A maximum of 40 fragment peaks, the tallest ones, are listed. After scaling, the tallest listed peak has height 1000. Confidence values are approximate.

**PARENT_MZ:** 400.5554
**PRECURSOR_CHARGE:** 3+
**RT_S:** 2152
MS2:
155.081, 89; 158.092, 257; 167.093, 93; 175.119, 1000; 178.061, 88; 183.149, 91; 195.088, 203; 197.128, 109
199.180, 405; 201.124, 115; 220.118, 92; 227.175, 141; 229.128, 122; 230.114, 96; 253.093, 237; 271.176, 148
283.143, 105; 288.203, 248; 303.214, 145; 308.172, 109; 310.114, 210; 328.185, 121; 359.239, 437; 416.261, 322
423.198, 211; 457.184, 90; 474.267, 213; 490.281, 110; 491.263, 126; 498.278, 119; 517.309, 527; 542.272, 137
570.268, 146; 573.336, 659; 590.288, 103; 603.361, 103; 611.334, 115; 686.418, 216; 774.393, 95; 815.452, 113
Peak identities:
  158.092 y1-NH3+
  175.119 y1+
  271.176 y2-NH3+
  288.203 y2+
  308.172 b3+
  310.114 int(GHD)
  416.261 y3+
  423.198 b4+
  457.184 int(GHDF)
  517.309 y4+
  542.272 a5+
  570.268 b5+
Putative peptide: LGHDFLTQIR
Reliability: 0.99
Lower-ranked matches: none close
Mods: none
Formula: C54H86N16O15
Error: -1.2 ppm
Matched intensity: 42%
Cleavages seen: 7 of 9
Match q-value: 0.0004
Species: Madurella mycetomatis
Precursor neutral mass: 1198.644 Da

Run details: Taxonomy: Madurella mycetomatis. Conditions of this sample: strain: MM55; material: mycelia; treatment: iron limitation; time: 7 days; medium: iron-deplete yeast nitrogen base with glucose and glutamine, pH 6.5; extract: SDS lysate, FASP tryptic digest. Proteolysis was carried out with trypsin. How were the spectra acquired? On Q Exactive, using HCD.